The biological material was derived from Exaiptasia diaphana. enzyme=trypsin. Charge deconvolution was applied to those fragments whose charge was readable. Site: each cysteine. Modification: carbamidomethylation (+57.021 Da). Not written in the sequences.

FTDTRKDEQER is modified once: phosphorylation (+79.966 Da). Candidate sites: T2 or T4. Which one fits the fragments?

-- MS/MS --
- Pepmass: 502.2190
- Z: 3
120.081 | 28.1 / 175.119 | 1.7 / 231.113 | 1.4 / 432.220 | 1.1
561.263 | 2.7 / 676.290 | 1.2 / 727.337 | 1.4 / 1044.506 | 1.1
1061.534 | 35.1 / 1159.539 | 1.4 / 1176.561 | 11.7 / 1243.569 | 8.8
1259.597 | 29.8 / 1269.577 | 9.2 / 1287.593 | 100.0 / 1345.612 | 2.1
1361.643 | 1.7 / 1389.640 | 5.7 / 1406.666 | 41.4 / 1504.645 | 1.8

y8 at 1061.534 and y9 at 1176.561 can be matched with the modification on T2, but not with it on T4. FT[Phospho]DTRKDEQER, modified at T2.

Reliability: 99%
Ions assigned:
120.081 imm. F
175.119 y1
231.113 b2-H3PO4
432.220 y3
561.263 y4
676.290 y5
1044.506 y8-NH3
1061.534 y8
1159.539 y9-NH3
1176.561 y9
1259.597 y10-H3PO4
1504.645 precursor